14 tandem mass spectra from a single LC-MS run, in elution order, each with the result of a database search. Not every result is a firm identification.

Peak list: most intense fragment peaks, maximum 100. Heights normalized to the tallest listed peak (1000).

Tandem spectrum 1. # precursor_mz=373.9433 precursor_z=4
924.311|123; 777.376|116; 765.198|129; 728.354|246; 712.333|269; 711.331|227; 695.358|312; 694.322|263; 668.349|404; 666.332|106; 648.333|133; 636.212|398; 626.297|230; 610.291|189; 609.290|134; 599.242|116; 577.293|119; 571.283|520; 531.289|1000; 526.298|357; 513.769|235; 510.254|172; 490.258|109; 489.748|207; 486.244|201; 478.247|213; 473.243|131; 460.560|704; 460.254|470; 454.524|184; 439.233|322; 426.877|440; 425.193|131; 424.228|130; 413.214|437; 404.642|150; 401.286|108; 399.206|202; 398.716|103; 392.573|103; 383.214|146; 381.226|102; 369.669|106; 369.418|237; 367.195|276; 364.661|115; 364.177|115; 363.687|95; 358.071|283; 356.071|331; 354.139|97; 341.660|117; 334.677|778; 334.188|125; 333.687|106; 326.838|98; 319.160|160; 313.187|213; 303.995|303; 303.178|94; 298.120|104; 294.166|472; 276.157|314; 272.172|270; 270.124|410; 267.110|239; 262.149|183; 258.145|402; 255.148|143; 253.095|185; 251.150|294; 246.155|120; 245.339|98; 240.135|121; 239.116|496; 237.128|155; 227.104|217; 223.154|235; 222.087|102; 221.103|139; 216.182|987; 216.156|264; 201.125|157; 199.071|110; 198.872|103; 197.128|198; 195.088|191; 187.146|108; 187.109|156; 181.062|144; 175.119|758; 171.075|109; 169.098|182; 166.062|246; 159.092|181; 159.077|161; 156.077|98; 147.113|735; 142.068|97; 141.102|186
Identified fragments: 175.119 y1 +R, 272.172 y2 +P, 460.254 y4 +ST, 531.289 y5 +A, 668.349 y6 +H, 334.677 y6²⁺, 478.247 y9²⁺ +SSI, 513.769 y10²⁺ +A, 571.283 y11²⁺ +D, 426.877 y12³⁺ +H, 460.560 y13³⁺ +T, 712.333 b7, 413.214 b8²⁺ +I, 255.148 y2-NH3, 197.128 b2-H2O, 334.188 b3-H2O, 694.322 b7-H2O, 187.146 a2, 354.139 internal THD
Peptide: LTHDASSIHASTPR
Confidence: 99%
Lower-ranked matches: none

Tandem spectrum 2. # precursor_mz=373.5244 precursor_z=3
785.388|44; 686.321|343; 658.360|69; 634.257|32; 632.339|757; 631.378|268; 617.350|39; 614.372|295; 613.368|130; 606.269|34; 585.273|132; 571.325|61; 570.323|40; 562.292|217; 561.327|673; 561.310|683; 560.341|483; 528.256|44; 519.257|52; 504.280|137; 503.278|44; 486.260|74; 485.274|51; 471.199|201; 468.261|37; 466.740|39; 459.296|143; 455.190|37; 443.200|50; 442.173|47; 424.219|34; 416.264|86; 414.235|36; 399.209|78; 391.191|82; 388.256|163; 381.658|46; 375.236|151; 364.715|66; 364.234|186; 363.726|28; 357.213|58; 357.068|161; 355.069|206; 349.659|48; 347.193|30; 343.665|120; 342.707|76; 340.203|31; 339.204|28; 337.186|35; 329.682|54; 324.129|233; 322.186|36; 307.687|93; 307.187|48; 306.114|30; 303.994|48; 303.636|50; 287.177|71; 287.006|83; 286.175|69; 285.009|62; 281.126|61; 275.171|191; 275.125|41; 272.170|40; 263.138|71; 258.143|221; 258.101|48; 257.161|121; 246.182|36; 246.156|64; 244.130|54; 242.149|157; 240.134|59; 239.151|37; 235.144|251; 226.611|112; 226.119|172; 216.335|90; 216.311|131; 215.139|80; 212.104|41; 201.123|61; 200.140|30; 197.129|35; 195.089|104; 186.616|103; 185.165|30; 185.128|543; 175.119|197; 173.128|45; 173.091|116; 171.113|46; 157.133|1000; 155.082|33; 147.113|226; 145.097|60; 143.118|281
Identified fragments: 175.119 y1 +R, 399.209 y3 +SH, 528.256 y4 +E, 585.273 y5 +G, 686.321 y6 +T, 343.665 y6²⁺, 785.388 y7 +V, 171.113 b2 +GI, 143.118 a2
Peptide: GIYVTGESHR
Confidence: 90%
Lower-ranked matches: none

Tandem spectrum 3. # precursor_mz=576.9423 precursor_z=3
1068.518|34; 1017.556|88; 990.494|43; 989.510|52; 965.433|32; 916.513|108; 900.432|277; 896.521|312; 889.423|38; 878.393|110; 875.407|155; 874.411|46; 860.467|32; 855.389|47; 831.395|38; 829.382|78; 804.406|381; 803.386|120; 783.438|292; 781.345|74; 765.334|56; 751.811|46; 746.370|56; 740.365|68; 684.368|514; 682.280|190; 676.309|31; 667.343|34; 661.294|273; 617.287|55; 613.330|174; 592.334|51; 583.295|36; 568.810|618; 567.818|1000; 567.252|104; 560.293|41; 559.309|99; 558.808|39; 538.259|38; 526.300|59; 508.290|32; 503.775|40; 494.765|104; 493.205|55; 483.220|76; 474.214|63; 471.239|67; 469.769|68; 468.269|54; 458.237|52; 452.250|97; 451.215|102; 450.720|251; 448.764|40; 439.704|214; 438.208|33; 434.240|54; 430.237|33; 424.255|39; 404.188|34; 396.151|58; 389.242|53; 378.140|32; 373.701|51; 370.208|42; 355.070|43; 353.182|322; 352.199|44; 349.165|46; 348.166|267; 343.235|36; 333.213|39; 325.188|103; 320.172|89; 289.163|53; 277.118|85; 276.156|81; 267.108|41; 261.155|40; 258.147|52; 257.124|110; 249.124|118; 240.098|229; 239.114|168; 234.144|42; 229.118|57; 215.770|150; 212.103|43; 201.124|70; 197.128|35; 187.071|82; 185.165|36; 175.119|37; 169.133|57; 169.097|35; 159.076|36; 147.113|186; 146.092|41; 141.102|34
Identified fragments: 175.119 y1 +R, 468.269 y4 +VHG, 583.295 y5 +D, 803.386 y7 +GY, 900.432 y8 +P, 450.720 y8²⁺, 1068.518 y10 +PA, 667.343 y13²⁺ +PPA, 267.108 b2 +HE, 396.151 b3 +E, 493.205 b4 +P, 661.294 b6 +PA, 829.382 b8 +PA, 378.140 b3-H2O, 483.220 b10-H2O²⁺, 239.114 a2
Peptide: HEEPPAPAPGYDVHGR
Confidence: 99%
Lower-ranked matches: none
Probable second peptide in the scan: GESPVDYDGGR, charge 2, m/z 576.25; its peaks: 187.071 b2, 289.163 y3, 404.188 y4, 567.252 y5, 682.280 y6, 781.345 y7, 965.433 y9

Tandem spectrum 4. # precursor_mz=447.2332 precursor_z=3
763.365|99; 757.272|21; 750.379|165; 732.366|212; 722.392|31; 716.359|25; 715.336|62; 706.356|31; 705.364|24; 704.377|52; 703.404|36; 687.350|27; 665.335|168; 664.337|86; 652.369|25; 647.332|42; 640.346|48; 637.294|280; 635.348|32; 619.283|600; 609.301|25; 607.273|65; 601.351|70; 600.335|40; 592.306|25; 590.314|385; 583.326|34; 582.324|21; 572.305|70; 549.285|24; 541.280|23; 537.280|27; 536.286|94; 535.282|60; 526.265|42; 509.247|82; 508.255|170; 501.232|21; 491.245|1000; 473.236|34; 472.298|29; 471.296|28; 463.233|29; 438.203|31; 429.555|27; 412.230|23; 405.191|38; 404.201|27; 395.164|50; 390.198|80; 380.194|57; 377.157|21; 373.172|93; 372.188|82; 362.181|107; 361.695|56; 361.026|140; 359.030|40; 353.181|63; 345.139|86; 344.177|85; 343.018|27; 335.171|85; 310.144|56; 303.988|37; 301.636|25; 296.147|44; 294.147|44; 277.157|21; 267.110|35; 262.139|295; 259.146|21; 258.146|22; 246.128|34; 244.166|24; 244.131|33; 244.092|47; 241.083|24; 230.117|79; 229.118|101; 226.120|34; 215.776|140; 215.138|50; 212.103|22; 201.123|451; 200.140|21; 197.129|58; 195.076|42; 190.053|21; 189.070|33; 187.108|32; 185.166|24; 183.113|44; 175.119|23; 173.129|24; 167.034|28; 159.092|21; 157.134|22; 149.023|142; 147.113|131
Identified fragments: 147.113 y1 +K, 262.139 y2 +D, 390.198 y3 +Q, 491.245 y4 +T, 246.128 y4²⁺, 590.314 y5 +V, 703.404 y6 +L, 549.285 y9²⁺ +HEQ, 380.194 b3 +ELH, 637.294 b5 +EQ, 750.379 b6 +L, 244.131 y2-H2O, 372.188 y3-H2O, 373.172 y3-NH3, 473.236 y4-H2O, 572.305 y5-H2O, 362.181 b3-H2O, 619.283 b5-H2O, 310.144 b5-H2O²⁺, 732.366 b6-H2O, 215.138 a2, 609.301 a5, 173.129 internal VT-CO, 183.113 internal VT-H2O, 201.123 internal VT, 244.092 internal QD, 267.110 internal HE, 345.139 internal TQD, 377.157 internal HEQ-H2O, 395.164 internal HEQ, 508.255 internal LHEQ
Peptide: ELHEQLVTQDK
Confidence: 99%
Lower-ranked matches: none

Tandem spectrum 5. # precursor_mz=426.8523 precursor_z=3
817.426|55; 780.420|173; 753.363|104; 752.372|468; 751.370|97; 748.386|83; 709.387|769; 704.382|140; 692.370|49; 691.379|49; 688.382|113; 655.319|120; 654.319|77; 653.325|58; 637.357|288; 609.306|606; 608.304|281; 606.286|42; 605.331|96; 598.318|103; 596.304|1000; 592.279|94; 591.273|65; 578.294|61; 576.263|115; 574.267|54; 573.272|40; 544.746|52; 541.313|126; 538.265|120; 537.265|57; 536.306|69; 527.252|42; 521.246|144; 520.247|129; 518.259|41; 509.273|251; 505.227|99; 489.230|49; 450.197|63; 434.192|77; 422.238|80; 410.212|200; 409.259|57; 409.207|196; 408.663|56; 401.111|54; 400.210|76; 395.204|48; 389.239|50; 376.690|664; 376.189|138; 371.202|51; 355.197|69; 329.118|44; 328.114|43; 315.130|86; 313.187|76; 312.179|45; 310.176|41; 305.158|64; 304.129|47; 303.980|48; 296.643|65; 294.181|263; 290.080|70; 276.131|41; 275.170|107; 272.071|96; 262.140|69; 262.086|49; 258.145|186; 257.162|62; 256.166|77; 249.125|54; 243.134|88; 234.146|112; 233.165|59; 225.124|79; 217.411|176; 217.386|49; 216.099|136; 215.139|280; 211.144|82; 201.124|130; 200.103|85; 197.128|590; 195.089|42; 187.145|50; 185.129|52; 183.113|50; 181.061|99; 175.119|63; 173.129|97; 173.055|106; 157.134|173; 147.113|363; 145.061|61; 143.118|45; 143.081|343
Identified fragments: 147.113 y1 +K, 234.146 y2 +S, 371.202 y3 +H, 541.313 y5 +LG, 688.382 y6 +F, 817.426 y7 +E, 409.207 y7²⁺, 489.230 y8²⁺ +C[+57.0215], 173.055 b2 +GD, 410.212 y4-H2O, 400.210 y7-H2O²⁺, 544.746 y9-H2O²⁺, 145.061 a2
Peptide: GDEC[+57.0215]EFLGHSK
Confidence: 90%
Lower-ranked matches: none
Probable second peptide in the scan: AALSSFQK, charge 2, m/z 426.23; its peaks: 143.081 b2, 256.166 b3, 275.170 y2, 422.238 y3, 509.273 y4, 596.304 y5, 709.387 y6

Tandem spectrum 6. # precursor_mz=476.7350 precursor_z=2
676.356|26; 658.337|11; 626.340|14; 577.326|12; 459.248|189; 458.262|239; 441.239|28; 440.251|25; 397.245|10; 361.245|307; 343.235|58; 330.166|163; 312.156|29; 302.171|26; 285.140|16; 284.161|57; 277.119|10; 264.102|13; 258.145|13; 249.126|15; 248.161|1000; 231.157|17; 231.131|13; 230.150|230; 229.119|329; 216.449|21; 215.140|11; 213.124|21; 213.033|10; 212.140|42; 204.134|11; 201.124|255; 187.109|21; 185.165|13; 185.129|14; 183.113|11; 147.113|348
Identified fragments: 147.113 y1 +K, 676.356 y6, 277.119 b2 +FE, 258.145 y2-H2O, 658.337 y6-H2O, 330.166 y6-NH3²⁺, 249.126 a2
Peptide: FEALDTEK
Confidence: 80%
Lower-ranked matches: none

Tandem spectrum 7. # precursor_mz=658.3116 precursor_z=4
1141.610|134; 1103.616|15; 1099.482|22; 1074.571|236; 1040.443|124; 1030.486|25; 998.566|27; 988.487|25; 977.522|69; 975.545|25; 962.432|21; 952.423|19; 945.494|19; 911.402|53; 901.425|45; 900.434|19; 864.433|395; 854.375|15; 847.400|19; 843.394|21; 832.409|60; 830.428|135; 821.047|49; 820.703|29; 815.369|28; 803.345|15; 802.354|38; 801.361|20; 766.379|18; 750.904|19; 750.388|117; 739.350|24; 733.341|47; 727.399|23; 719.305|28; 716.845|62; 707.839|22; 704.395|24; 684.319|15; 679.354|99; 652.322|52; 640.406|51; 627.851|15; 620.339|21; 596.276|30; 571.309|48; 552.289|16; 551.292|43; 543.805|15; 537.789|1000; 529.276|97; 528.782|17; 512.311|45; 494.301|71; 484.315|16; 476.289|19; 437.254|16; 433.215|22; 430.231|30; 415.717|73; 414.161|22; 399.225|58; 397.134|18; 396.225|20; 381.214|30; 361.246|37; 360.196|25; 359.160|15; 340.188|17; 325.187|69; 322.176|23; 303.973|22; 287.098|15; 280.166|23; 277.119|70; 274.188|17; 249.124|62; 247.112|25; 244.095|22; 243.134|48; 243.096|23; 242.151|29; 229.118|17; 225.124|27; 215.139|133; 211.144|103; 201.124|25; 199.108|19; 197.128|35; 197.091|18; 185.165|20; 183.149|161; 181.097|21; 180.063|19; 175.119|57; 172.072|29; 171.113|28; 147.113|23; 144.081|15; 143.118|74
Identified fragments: 175.119 y1 +R, 433.215 y4 +NGS, 596.276 y5 +Y, 733.341 y6 +H, 832.409 y7 +V, 945.494 y8 +I, 652.322 y11²⁺ +TEQ, 716.845 y12²⁺ +E, 766.379 y13²⁺ +V, 820.703 y22³⁺, 171.113 b2 +GI, 952.423 b10, 1099.482 b11 +F, 815.369 y7-NH3, 707.839 y12-H2O²⁺, 143.118 a2
Peptide: GIDSEGHAANFVETEQIVHYNGSR
Confidence: 90%
Lower-ranked matches: none
Probable second peptide in the scan: ELPINAQNYVR, charge 2, m/z 658.85; its peaks: 243.134 b2, 274.188 y2, 340.188 b3, 437.254 y3, 551.292 y4, 679.354 y5, 750.388 y6, 864.433 y7, 977.522 y8, 1074.571 y9

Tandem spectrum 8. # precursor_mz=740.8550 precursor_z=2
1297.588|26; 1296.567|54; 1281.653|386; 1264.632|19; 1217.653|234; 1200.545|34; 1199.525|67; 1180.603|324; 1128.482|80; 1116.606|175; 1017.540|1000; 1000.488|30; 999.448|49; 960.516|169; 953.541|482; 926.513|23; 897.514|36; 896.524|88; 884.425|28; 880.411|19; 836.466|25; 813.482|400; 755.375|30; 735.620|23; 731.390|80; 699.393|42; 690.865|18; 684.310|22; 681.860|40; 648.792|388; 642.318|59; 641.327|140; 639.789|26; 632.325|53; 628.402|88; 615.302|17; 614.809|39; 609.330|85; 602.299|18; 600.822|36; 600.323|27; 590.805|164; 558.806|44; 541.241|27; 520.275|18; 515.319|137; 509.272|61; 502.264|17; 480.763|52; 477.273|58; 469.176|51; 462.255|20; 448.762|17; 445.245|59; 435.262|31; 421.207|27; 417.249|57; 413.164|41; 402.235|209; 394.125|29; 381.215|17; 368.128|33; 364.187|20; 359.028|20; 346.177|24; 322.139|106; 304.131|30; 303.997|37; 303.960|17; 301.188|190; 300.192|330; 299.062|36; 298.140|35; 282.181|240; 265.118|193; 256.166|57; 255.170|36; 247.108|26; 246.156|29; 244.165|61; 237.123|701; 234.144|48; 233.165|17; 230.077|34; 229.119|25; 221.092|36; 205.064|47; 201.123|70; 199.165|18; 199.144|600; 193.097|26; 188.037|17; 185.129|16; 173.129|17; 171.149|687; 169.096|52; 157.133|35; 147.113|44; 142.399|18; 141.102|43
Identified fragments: 147.113 y1 +K, 234.144 y2 +S, 381.215 y3 +F, 541.241 y4 +C[+57.0215], 755.375 y6 +LT, 884.425 y7 +E, 999.448 y8 +D, 1128.482 y9 +E, 1199.525 y10 +A, 1296.567 y11 +P, 648.792 y11²⁺, 684.310 y12²⁺ +A, 185.129 b2 +LA, 282.181 b3 +P, 364.187 y3-NH3, 639.789 y11-H2O²⁺, 157.133 a2
Peptide: LAPAEDELTC[+57.0215]FSK
Confidence: 90%
Lower-ranked matches: none
Probable second peptide in the scan: VVTYGM[+15.9949]ANLLTGPK, charge 2, m/z 740.40; its peaks: 199.144 b2, 244.165 y2, 300.192 b3, 301.188 y3, 402.235 y4, 515.319 y5, 520.275 b5, 628.402 y6, 813.482 y8, 960.516 y9, 1017.540 y10, 1180.603 y11, 1281.653 y12

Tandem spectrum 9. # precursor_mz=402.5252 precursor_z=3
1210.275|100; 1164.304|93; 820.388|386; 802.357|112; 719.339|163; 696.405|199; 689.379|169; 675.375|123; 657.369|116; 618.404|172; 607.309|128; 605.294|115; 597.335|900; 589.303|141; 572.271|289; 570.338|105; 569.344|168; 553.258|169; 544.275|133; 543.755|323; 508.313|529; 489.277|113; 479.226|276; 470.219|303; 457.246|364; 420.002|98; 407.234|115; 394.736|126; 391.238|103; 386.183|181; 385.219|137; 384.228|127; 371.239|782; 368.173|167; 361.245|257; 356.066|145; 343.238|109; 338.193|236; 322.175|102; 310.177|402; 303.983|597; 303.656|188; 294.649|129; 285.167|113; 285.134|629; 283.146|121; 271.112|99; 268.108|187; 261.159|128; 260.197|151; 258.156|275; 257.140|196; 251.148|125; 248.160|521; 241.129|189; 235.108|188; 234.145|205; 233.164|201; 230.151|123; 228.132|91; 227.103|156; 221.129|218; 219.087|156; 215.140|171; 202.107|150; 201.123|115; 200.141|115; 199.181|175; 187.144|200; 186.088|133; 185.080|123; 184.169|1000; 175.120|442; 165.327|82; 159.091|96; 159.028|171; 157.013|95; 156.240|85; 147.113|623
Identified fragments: 147.113 y1 +K, 310.177 y2 +Y, 457.246 y3 +F, 572.271 y4 +D, 719.339 y5 +F, 820.388 y6 +T, 479.226 y7²⁺ +H, 386.183 b3 +TFH, 470.219 y7-H2O²⁺, 543.755 y8-H2O²⁺, 368.173 b3-H2O, 221.129 a2
Peptide: TFHTFDFYK
Confidence: 99%
Lower-ranked matches: none
Probable second peptide in the scan: TRIPEVFLTK, charge 3, m/z 401.91; its peaks: 248.160 y2, 258.156 b2, 361.245 y3, 371.239 b3, 508.313 y4, 597.335 b5, 696.405 b6

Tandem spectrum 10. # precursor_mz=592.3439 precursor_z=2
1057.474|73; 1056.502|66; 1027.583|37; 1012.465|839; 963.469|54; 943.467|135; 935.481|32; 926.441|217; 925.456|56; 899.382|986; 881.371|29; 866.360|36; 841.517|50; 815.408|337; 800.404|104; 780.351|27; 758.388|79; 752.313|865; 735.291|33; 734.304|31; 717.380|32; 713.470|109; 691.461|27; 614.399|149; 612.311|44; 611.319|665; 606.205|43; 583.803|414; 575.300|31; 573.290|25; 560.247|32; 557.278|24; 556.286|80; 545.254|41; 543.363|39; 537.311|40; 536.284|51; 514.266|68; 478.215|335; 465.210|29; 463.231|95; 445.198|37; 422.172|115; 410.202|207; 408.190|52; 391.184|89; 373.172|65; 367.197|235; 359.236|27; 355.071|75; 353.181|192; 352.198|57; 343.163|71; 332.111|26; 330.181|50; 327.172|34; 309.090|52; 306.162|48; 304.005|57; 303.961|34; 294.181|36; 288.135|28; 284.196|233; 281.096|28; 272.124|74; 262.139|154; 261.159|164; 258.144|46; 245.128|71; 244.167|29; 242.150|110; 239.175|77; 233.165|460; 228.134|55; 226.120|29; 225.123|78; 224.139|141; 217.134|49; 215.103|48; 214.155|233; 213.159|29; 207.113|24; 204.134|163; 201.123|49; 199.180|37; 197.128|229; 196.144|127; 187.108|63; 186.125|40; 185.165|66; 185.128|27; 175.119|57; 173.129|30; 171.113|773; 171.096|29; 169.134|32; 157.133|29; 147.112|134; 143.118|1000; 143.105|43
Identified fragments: 175.119 y1 +R, 359.236 y3 +IA, 543.363 y5 +AL, 614.399 y6 +A, 713.470 y7 +V, 841.517 y8 +Q, 1027.583 y10 +DA, 272.124 b3 +GVD, 343.163 b4 +A
Peptide: GVDAQVAALIAR
Confidence: 90%
Lower-ranked matches: none

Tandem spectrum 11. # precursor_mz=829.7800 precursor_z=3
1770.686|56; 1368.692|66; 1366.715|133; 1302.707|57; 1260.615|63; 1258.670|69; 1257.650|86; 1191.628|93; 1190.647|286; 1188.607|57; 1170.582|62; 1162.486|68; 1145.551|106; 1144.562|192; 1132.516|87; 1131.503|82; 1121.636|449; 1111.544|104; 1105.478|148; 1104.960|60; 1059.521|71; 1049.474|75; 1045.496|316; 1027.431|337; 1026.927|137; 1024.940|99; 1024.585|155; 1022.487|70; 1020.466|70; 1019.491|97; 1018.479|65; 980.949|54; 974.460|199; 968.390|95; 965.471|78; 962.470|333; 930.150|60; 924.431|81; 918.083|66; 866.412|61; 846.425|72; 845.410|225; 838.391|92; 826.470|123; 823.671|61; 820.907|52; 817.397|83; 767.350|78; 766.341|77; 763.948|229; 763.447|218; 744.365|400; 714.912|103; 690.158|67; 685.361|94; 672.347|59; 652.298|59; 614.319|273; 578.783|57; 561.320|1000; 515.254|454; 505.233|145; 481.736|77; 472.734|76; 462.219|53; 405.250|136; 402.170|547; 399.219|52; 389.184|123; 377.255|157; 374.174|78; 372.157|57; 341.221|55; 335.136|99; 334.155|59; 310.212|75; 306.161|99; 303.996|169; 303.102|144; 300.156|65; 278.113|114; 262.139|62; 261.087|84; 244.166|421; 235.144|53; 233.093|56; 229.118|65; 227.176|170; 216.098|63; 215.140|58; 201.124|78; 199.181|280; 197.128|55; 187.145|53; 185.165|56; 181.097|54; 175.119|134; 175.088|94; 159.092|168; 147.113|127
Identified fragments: 175.119 y1 +R, 826.470 y7, 1024.585 y9 +PT, 1121.636 y10 +P, 561.320 y10²⁺, 714.912 y13²⁺ +PPL, 763.447 y14²⁺ +P, 197.128 b2 +VP, 962.470 b9, 1059.521 b10 +P, 1366.715 b13 +PPL, 1302.707 b13-CH4SO, 341.221 internal QVI, 405.250 internal PPPL, 763.948 y14²⁺+i
Peptide: VPPPPETPM[+15.9949]PPPLPPTPDQVIVR
Confidence: 90%
Lower-ranked matches: none

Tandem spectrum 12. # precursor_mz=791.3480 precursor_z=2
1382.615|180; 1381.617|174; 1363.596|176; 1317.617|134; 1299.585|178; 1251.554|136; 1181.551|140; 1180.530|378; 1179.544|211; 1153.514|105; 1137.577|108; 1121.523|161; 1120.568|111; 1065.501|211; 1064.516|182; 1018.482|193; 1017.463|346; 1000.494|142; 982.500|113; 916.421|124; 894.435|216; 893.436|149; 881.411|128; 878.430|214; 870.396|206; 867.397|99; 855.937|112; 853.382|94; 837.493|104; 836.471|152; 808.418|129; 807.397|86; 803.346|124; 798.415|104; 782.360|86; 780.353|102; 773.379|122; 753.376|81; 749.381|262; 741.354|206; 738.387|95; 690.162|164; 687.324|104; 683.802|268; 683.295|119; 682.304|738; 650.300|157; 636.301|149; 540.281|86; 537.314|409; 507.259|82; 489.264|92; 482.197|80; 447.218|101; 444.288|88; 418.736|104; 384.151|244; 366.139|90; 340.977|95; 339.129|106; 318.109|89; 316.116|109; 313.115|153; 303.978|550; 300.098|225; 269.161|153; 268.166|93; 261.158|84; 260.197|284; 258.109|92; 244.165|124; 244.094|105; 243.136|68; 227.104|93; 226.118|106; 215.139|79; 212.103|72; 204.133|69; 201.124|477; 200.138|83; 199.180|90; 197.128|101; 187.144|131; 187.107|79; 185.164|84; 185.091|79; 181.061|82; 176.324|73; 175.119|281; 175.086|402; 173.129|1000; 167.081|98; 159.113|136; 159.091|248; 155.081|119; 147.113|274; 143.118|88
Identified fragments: 147.113 y1 +K, 447.218 y4 +NDA, 741.354 y6 +FF, 870.396 y7 +E, 1017.463 y8 +F, 1180.530 y9 +Y, 1251.554 y10 +A, 244.094 b2 +EN, 200.138 y2-H2O, 201.124 y2-NH3, 313.115 b3-H2O, 384.151 b4-H2O
Peptide: ENSAYFEFFNDAK
Confidence: 99%
Lower-ranked matches: none

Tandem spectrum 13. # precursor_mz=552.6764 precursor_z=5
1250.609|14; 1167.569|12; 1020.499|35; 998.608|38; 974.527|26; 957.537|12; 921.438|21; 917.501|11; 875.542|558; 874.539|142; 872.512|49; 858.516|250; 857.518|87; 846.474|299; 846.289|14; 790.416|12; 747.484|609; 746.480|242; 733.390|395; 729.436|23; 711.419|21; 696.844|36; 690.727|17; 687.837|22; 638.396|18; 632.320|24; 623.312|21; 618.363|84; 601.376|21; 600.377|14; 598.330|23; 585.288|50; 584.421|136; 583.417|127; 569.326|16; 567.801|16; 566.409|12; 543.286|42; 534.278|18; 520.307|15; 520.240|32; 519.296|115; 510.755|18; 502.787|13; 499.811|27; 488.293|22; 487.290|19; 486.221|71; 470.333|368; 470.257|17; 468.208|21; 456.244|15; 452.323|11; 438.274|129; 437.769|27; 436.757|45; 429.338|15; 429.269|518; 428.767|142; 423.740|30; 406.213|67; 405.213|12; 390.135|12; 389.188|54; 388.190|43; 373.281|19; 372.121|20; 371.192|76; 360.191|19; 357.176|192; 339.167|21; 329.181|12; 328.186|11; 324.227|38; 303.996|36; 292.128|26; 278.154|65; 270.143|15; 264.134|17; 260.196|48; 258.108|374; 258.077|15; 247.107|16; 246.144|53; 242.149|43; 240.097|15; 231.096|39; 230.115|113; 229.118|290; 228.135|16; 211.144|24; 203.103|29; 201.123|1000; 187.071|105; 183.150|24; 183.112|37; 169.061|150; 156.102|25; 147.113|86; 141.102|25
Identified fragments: 147.113 y1 +K, 260.196 y2 +L, 638.396 y5 +IQH, 872.512 y7 +PH, 436.757 y7²⁺, 567.801 y9²⁺ +MM, 632.320 y10²⁺ +E, 696.844 y11²⁺ +E, 231.096 b2 +TE, 921.438 b8, 1020.499 b9 +V, 510.755 b9²⁺, 1167.569 b10 +F, 1250.609 b21²⁺, 623.312 y10-H2O²⁺, 687.837 y11-H2O²⁺, 339.167 b6-H2O²⁺, 203.103 a2
Peptide: TEVVEHPEVFTVEEMMPHIQHLK
Confidence: 90%
Lower-ranked matches: none
Probable second peptide in the scan: DIQYLPLIK, charge 2, m/z 551.83; its peaks: 229.118 b2, 357.176 b3, 373.281 y3, 470.333 y4, 520.240 b4, 583.417 y5, 746.480 y6, 874.539 y7

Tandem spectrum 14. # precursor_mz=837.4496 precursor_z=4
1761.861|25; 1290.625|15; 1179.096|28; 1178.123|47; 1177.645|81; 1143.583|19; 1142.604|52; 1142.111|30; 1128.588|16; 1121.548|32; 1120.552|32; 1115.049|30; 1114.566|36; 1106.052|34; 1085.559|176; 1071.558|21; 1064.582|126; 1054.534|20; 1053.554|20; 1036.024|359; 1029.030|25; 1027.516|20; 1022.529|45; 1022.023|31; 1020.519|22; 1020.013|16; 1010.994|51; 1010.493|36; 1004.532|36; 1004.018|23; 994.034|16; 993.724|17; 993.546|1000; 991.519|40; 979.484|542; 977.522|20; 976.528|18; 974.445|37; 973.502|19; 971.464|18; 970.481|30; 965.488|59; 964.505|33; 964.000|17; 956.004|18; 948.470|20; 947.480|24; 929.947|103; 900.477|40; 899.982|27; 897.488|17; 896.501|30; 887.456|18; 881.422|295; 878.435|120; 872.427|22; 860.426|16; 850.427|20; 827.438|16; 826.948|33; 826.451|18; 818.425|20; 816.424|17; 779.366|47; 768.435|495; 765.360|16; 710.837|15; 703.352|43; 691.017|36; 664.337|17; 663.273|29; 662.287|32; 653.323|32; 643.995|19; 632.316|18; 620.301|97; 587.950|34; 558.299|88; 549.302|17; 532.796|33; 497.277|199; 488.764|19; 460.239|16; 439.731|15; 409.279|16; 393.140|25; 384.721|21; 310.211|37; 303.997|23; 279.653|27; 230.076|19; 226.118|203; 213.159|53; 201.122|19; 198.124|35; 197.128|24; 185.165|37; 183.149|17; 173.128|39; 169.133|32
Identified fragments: 558.299 y5, 279.653 y5²⁺, 768.435 y7 +PL, 384.721 y7²⁺, 896.501 y8 +Q, 993.546 y9 +P, 497.277 y9²⁺, 1064.582 y10 +A, 532.796 y10²⁺, 977.522 b8, 881.422 b16²⁺, 587.950 b16³⁺, 929.947 b17²⁺ +P, 620.301 b17³⁺, 979.484 b18²⁺ +V, 653.323 b18³⁺, 1036.024 b19²⁺ +L, 691.017 b19³⁺, 1085.559 b20²⁺ +V, 976.528 y9-NH3, 488.764 y9-NH3²⁺, 970.481 b18-H2O²⁺, 1027.516 b19-NH3²⁺, 169.133 internal PV-CO, 185.165 internal VL-CO, 197.128 internal PV, 198.124 internal PQ-CO, 213.159 internal VL, 226.118 internal PQ, 310.211 internal PVL, 409.279 internal PVLV
Peptide: WLEGQHLLHGLM[+15.9949]ASGDPVLVLAPQPLPQASR
Confidence: 90%
Lower-ranked matches: none

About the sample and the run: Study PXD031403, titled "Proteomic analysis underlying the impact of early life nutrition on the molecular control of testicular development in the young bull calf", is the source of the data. Sample source (organism): Bos taurus. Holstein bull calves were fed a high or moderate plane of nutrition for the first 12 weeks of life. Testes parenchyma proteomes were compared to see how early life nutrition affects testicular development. Conditions of this sample: material: testes parenchyma. Proteolysis was carried out with trypsin. Data were collected with HCD fragmentation on Q Exactive.